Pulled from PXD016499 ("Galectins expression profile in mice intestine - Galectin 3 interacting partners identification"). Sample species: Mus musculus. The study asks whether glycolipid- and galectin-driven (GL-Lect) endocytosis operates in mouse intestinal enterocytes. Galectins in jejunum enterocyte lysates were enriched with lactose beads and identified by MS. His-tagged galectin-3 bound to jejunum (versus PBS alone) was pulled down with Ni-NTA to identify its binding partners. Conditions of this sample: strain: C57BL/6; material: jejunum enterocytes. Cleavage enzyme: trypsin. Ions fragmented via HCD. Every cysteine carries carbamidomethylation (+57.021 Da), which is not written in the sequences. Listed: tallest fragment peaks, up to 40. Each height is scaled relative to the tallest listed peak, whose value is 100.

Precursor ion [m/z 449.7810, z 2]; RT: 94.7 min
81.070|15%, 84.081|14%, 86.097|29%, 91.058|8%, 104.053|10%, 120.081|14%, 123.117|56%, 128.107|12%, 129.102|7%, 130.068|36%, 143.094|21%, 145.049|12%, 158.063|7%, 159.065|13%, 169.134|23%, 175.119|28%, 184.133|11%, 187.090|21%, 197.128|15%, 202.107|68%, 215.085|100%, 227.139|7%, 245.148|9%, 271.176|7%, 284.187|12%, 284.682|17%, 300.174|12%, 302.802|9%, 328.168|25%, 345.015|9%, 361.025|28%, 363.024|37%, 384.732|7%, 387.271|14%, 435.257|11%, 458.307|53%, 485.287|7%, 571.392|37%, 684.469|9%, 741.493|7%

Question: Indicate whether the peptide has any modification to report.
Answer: Yes. To report: an acetaldehyde adduct on the N-terminus.

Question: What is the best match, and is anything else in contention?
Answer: [Delta:H(2)C(2)]-MGLLAVLR [probable, 90%]

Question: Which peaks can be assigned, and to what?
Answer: 175.119 (y1), 387.271 (y3), 458.307 (y4), 571.392 (y5), 684.469 (y6), 741.493 (y7), 158.063 (b1), 215.085 (b2), 328.168 (b3), 271.176 (y2-NH3), 130.068 (a1), 187.090 (a2), 300.174 (a3), 86.097 (L/I immonium), 104.053 (M immonium)

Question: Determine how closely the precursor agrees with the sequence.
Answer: The calculated m/z is 449.7808, so the error is +0.5 ppm.

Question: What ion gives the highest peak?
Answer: At m/z 215.085 the ion is b2, which denotes the first 2 residues (MG), charge 1+.